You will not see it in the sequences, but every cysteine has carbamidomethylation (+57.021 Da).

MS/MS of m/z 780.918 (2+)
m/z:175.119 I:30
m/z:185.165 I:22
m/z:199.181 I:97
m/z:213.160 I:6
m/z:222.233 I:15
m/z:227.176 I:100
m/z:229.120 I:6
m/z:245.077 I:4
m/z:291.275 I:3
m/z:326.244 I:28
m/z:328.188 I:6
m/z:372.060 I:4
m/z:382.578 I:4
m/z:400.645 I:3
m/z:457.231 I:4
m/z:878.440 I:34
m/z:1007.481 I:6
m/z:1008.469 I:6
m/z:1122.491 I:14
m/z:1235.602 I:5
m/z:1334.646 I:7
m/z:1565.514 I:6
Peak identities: y1 +R at 175.119; y7 at 878.440; y8 +E at 1007.481; y10 +LD at 1235.602; b2 +LI at 227.176; b3 +V at 326.244; a2 at 199.181; int. IV-CO at 185.165; int. IV at 213.160; int. LD at 229.120; int. DE at 245.077; int. VLD at 328.188; int. VLDE at 457.231
Likeliest peptide: LIVLDEPTNYLDR, firm
PTMs: none
Molecular formula: C70H113N17O23
Intensity explained: 85%
Bond coverage: 5 of 12
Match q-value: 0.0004
Order taken from the database: L4-D5, P7-D12

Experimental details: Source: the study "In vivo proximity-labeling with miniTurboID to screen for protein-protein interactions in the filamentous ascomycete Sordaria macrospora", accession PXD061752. Material from Sordaria macrospora was analysed. Mycelium grown 3 days in BMM, biotin pulse; lysis, Strep-Tactin affinity capture of biotinylated proteins, SDS-PAGE, in-gel trypsin digestion, C18 StageTips; nanoLC C18 on Q Exactive HF, data-dependent top10 HCD; MaxQuant LFQ. Experimental condition: material: mycelium, biotin affinity-enriched proteins; medium: Biomalt maize medium. Peptides were generated by digestion with trypsin. The instrument in this experiment was Q Exactive HF. Fragment peaks have been charge-reduced to 1+ wherever their charge could be determined.